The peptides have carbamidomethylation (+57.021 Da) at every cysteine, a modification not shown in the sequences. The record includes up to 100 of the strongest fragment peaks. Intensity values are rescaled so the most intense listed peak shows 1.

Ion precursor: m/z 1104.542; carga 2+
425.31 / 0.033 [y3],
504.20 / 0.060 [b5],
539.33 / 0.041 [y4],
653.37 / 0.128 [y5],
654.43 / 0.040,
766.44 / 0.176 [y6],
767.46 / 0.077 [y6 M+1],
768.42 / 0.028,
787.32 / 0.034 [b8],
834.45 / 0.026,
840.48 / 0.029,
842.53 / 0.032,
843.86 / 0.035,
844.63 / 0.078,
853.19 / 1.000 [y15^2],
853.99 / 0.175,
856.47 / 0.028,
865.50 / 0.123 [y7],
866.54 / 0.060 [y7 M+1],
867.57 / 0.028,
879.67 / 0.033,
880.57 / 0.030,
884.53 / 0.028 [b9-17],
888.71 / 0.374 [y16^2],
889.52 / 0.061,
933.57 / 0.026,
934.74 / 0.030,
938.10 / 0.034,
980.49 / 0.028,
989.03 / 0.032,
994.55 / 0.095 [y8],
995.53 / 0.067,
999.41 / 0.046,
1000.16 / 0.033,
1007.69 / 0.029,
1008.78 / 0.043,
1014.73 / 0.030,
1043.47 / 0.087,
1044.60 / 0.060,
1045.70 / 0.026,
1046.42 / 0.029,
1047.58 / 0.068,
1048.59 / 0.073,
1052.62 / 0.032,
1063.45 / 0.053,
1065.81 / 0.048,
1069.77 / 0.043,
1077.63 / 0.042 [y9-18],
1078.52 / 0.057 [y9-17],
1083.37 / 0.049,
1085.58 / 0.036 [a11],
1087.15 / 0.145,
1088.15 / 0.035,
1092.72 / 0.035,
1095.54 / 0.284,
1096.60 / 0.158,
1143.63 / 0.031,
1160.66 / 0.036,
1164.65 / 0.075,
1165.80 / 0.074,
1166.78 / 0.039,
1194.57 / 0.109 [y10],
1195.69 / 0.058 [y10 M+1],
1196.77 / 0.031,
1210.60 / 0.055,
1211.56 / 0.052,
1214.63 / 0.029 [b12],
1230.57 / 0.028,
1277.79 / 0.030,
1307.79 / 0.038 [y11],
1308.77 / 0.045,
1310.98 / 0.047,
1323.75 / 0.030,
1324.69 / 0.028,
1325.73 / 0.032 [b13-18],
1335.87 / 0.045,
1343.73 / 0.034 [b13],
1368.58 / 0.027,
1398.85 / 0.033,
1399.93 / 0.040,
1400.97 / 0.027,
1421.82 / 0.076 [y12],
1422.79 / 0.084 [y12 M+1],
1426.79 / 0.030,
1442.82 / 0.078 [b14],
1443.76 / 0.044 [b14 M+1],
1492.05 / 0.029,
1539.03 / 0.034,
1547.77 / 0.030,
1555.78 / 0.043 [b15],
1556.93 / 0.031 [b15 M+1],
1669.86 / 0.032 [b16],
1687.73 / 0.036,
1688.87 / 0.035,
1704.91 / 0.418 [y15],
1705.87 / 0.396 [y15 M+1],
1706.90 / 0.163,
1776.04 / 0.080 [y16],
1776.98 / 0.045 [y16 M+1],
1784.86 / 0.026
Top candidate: MSDVAPGENLVTEVLNNYSR [highly likely, 90%]

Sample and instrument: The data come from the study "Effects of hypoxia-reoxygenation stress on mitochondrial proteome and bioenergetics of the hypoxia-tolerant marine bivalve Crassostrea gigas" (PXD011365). The material is from Magallana gigas. Sample details: material: gill mitochondria; extract: phosphoprotein-enriched mitochondrial proteins. Cleaved with trypsin. Low-resolution MS/MS; allow 0.5 m/z on fragment masses.